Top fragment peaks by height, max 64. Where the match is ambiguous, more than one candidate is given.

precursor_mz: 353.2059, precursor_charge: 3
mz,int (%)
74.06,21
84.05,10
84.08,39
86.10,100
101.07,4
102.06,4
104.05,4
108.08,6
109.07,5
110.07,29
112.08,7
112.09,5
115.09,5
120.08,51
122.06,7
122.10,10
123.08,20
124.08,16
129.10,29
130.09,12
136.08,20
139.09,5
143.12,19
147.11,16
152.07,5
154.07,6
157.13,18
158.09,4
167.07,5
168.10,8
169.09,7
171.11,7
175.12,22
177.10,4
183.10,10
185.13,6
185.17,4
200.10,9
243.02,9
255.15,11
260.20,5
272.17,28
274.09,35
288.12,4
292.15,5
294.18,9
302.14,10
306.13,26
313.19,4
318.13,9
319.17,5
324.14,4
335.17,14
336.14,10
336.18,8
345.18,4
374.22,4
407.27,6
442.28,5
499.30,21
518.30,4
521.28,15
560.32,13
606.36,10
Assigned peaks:
175.12  y1
272.17  y2
442.28  y4
499.30  y5
345.18  b3
158.09  y1-NH3
255.15  y2-NH3
74.06  a1
84.08  imm(K-NH3)
86.10  imm(L/I)
112.09  imm(R-NH3)
What it could be:
- TKDITGGLPR | 99%
PTMs: none; Elemental formula: C45H80N14O15; Calculated monoisotopic mass: 1056.5928 Da; Matched intensity: 31%; Protein: DNA-directed RNA polymerase subunit beta' (rpoC, A0A0K2G9J9); Order not fixed by the main ion series: T1-D3, I4-T5, G7-L8

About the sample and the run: Sampled organism(s): Nitrospira moscoviensis. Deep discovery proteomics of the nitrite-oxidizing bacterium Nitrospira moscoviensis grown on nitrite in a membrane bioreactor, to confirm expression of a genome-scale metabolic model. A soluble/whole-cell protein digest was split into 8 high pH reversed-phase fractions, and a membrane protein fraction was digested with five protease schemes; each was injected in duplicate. Experimental condition: strain: M-1; genome: NZ_CP011801.1; material: cells; medium: NOB mineral salts medium with nitrite; setting: membrane bioreactor, steady state; extract: membrane protein fraction (DDM solubilised). The proteins had been digested by trypsin. The experiment used Q Exactive as its mass spectrometer.